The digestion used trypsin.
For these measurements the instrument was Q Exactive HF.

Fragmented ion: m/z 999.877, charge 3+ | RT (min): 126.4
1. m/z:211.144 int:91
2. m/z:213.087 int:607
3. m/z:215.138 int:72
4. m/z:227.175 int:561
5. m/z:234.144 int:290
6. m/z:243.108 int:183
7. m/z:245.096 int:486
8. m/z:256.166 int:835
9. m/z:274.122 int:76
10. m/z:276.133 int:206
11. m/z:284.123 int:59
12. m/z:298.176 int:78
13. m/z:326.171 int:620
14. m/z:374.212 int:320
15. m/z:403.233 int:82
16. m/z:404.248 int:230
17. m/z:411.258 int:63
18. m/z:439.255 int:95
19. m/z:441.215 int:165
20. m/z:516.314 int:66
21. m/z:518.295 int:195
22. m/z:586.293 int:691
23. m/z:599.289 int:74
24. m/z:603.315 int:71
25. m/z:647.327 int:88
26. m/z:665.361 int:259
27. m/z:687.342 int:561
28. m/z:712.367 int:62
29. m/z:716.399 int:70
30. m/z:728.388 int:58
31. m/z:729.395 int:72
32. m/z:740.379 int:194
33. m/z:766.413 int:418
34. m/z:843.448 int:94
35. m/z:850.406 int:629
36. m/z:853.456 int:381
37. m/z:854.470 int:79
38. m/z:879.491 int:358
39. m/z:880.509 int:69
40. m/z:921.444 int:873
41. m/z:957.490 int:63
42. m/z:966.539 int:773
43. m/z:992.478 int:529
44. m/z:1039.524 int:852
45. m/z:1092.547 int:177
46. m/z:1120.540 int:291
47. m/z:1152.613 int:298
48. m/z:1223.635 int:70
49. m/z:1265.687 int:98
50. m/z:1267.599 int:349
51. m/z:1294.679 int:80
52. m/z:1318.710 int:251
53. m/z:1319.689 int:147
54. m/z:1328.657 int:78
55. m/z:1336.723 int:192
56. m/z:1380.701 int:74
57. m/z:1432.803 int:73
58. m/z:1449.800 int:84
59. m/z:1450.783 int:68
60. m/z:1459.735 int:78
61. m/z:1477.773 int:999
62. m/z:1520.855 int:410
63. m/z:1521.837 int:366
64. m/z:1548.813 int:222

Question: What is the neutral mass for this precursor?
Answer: M = (m/z − 1.00728) × 3 = 2996.609 Da.

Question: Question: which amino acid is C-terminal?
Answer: That is lysine (K).

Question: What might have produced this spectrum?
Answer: ILFDGAVHIPTATLAPDLLC[+57.0215]LTFNGLSK
Posterior probability: 0.99

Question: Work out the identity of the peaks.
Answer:
211.144,internal IP
213.087,internal PD
215.138,internal TL
227.175,b2
234.144,y2
274.122,internal LC[+57.0215]
284.123,internal APD
326.171,internal PDL
404.248,y4
439.255,internal PDLL
518.295,y5
599.289,internal PDLLC[+57.0215]
665.361,y6
712.367,internal PDLLC[+57.0215]L
716.399,b7
766.413,y7
853.456,b8
879.491,y8
966.539,b9
1039.524,y9
1152.613,y10
1265.687,y11
1318.710,b13-H2O
1336.723,b13
1380.701,y12
1449.800,b14
1459.735,y13-H2O
1477.773,y13
1520.855,b15
1548.813,y14
Likely interfering peptide: GVVFPM[+15.9949]PVNLGTINQFFQAAYTPDQAR (3+, m/z 999.83): b3 256.166, y3 374.212, b4 403.233, y5 586.293, y6 687.342, b8 843.448, y7 850.406, y8 921.444, b9 957.490, y9 992.478, y10 1120.540, y11 1267.599